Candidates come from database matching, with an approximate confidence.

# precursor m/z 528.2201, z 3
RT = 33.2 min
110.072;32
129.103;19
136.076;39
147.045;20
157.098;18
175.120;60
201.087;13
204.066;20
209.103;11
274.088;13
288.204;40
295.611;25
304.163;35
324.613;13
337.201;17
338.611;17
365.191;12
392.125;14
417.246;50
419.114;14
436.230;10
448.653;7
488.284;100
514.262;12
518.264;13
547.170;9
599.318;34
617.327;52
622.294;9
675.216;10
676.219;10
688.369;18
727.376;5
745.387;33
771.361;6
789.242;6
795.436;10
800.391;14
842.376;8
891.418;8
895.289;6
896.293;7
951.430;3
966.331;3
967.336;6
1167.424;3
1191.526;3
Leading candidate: VGGHAAEYGAEALER, carrying an iron(III) ion in place of three protons (+52.911 Da) at an undetermined site
Certainty: strong
Not ruled out: none close
Protein match: Hemoglobin subunit alpha (HBA, P01966)
Species: Bos taurus
Neutral mass: 1581.638 Da
Matched peaks: 110.072 Imm-H, 129.103 a2, 136.076 Imm-Y, 157.098 b2, 175.120 y1, 201.087 internal AE, 209.103 internal HA, 304.163 y2, 417.246 y3, 488.284 y4, 599.318 y5-H2O, 617.327 y5, 688.369 y6, 727.376 y7-H2O, 745.387 y7, 891.418 y8-NH3, 895.289 b9, 896.293 b9 iso1, 966.331 b10

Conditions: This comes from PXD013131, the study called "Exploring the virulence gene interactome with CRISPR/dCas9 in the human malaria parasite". The sample comes from Plasmodium falciparum 3D7. Experimental condition: strain: 3D7. Enzyme used for proteolysis: trypsin. Acquisition details: instrument Q Exactive HF-X, fragmentation HCD.